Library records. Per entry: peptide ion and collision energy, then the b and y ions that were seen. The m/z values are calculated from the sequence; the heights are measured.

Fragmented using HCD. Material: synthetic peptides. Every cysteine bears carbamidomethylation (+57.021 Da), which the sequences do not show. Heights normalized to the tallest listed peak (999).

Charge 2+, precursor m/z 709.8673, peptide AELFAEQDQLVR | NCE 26
175.119 244 y1
201.087 866 b2
274.187 158 y2
314.171 796 b3
379.711 12 y6(2+)
387.271 119 y3
444.233 23 y7(2+)
461.239 190 b4
479.751 39 y8(2+)
515.330 149 y4
532.277 95 b5
553.285 200 y9(2+)
609.828 246 y10(2+)
630.357 231 y5
661.319 55 b6
674.349 8 y11(2+)
758.416 380 y6
789.378 18 b7
887.458 607 y7
904.405 11 b8
958.495 999 y8
1032.463 12 b9
1105.564 571 y9
1145.547 20 b10
1218.648 119 y10
1244.616 13 b11

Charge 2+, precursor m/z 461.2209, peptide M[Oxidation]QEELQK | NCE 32
147.113 874 y1
259.153 35 y4(2+)
275.171 375 y2
276.101 276 b2
388.255 397 y3
405.144 236 b3
517.298 539 y4
534.186 273 b4
646.341 999 y5
774.399 158 y6

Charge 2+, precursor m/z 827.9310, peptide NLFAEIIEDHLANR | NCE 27
175.119 48 y1
228.134 448 b2
289.162 65 y2
360.199 183 y3
375.203 509 b3
446.240 206 b4
473.283 107 y4
484.251 30 y8(2+)
540.793 71 y9(2+)
575.282 370 b5
605.315 58 y10(2+)
610.342 341 y5
640.833 203 y11(2+)
688.366 211 b6
714.367 702 y12(2+)
725.369 250 y6
770.910 114 y13(2+)
801.451 47 b7
854.411 623 y7
967.496 999 y8
1045.520 33 b9
1080.580 605 y9
1182.579 86 b10
1209.622 579 y10
1280.659 728 y11
1295.663 75 b11
1366.700 38 b12
1427.728 421 y12

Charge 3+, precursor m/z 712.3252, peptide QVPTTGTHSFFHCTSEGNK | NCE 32
147.113 168 y1
228.134 175 b2
318.177 62 y3
534.252 150 y5
635.299 84 y6
795.330 169 y7
804.847 45 y14(2+)
855.370 315 y15(2+)
905.894 240 y16(2+)
932.389 80 y8
954.421 999 y17(2+)
1079.458 70 y9
1313.558 125 y11
1450.617 52 y12